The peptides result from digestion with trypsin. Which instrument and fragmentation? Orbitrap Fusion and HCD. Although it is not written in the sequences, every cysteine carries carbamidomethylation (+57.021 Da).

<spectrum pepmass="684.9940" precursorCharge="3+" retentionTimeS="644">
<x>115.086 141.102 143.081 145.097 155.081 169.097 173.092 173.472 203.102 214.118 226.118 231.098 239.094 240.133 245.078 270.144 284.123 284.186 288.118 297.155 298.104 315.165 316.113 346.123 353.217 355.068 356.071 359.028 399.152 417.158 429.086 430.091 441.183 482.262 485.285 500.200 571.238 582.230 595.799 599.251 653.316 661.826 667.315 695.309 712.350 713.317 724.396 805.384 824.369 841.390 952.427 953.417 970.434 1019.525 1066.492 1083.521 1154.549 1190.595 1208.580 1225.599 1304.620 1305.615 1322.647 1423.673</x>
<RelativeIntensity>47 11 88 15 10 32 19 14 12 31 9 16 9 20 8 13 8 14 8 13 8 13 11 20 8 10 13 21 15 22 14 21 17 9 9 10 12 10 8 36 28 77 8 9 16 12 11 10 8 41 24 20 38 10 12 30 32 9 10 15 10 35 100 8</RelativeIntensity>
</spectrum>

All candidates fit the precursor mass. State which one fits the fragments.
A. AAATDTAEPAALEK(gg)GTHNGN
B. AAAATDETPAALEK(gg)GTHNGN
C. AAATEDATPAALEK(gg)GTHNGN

Answer: C
Matched b and y ions stand at 12 for A, 13 for B and 15 for C.

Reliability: 90%
Peak annotations: a2 (115.086), PA-CO internal (141.102), b2 (143.081), AT-CO internal (145.097), AT-H2O internal (155.081), PA internal (169.097), AT internal (173.092), TE-CO internal (203.102), b3 (214.118), TE internal (231.098), PAA internal (240.133), ED internal (245.078), ATP internal (270.144), DAT internal (288.118), b4-H2O (297.155), EDA-H2O internal (298.104), b4 (315.165), EDA internal (316.113), TED internal (346.123), PAAL internal (353.217), ATED internal (417.158), y4 (441.183), PAALE internal (482.262), y6-NH3 (582.230), y6 (599.251), y12-NH3++ (653.316), y12++ (661.826), y13++ (712.350), b8-H2O (713.317), PAALEK(gg) internal (724.396), y15++ (805.384), y7-NH3 (824.369), y7 (841.390), b11-H2O (952.427), y8-NH3 (953.417), b11 (970.434), y9-NH3 (1066.492), b12 (1083.521), y10 (1154.549), y11-NH3 (1208.580), y11 (1225.599), y12-H2O (1304.620), y12-NH3 (1305.615), y12 (1322.647), y13 (1423.673)